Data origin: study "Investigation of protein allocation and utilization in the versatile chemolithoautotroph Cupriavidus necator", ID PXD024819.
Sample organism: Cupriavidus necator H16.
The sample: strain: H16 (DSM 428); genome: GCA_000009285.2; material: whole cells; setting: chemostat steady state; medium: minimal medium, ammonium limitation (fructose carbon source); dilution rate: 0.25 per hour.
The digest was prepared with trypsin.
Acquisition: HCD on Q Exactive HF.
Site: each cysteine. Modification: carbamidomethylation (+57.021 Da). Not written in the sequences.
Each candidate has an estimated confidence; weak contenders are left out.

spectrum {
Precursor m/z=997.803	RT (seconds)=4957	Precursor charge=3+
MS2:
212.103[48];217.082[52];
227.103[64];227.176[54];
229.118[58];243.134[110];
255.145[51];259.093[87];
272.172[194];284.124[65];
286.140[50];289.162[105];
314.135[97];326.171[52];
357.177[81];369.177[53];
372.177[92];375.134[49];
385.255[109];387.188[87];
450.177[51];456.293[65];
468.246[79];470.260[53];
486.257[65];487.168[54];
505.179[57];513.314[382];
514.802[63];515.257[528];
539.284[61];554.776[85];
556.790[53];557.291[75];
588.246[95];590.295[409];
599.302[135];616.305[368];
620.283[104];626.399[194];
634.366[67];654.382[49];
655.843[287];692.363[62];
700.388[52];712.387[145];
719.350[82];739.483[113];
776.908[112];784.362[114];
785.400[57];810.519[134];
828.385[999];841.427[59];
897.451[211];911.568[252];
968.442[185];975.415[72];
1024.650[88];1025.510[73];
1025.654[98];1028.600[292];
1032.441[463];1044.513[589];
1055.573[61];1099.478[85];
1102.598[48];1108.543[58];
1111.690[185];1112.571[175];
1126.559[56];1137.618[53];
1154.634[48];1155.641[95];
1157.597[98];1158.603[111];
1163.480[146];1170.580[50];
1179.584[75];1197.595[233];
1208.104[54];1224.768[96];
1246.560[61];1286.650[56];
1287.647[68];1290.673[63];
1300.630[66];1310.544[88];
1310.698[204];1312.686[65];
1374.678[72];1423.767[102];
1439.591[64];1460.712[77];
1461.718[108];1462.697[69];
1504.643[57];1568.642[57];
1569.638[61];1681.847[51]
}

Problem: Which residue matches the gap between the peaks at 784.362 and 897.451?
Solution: A residue mass of 113.084, that of leucine or isoleucine (L/I), matches the observed gap of 113.089.

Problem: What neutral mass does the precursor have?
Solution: Applying (m/z − 1.00728) × 3 yields 2990.387 Da.

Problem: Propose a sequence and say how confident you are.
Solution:
* VN[Deamidated]CVNPVIGATALLEEFMGM[Oxidation]PDTPENR (prob. 90%)
* VNCVN[Deamidated]PVIGATALLEEFMGM[Oxidation]PDTPENR (prob. 5%)
Positional isomers that this scan does not fully resolve.

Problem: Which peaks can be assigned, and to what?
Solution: {"289.16": "y2+", "314.14": "int(PDT)", "372.18": "int(LEE)", "375.13": "b3+", "515.26": "y4+", "588.25": "b5+", "616.31": "y5+", "784.36": "b7+", "828.39": "y7+", "897.45": "b8+", "968.44": "y9-CH4SO+", "975.42": "y8+", "1025.51": "b10+", "1032.44": "y9+", "1099.48": "y10-CH4SO+", "1108.54": "b11-H2O+", "1126.56": "b11+", "1163.48": "y10+", "1179.58": "b12-H2O+", "1197.60": "b12+", "1246.56": "y11-CH4SO+", "1300.63": "y24-NH3++", "1310.54": "y11+", "1423.77": "b14+", "1439.59": "y12+", "1504.64": "y13-CH4SO+", "1568.64": "y13+", "1569.64": "y13+ M+1", "1681.85": "b16+"}